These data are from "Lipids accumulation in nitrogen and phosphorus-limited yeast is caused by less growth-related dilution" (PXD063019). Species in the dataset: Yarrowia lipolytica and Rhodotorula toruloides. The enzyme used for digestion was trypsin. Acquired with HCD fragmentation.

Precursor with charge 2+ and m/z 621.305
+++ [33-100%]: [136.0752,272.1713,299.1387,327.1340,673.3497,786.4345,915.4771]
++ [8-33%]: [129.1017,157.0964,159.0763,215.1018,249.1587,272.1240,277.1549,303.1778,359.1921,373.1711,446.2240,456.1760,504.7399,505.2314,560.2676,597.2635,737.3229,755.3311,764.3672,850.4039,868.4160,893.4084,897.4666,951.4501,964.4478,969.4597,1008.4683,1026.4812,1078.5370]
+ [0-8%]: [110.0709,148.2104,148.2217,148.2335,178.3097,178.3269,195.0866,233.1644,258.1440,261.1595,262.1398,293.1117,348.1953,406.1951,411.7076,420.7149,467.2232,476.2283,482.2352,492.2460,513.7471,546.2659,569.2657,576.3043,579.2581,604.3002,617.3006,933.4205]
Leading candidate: YYEILNSPDK
Reliability: 99%
Other contenders: none in contention
PTMs: none; Theoretical neutral mass: 1240.5976 Da; Explained intensity: 55%; Bond coverage: 8 of 9; Neutral mass: 1240.595 Da
Marked peaks: 262.1398 (y2+); 359.1921 (y3+); 446.2240 (y4+); 560.2676 (y5+); 673.3497 (y6+); 786.4345 (y7+); 915.4771 (y8+); 1078.5370 (y9+); 327.1340 (b2+); 456.1760 (b3+); 569.2657 (b4+); 129.1017 (y1-H2O+); 272.1240 (y5-NH3++); 897.4666 (y8-H2O+); 299.1387 (a2+); 293.1117 (int(YE)); 406.1951 (int(YEI)); 136.0752 (imm. Y)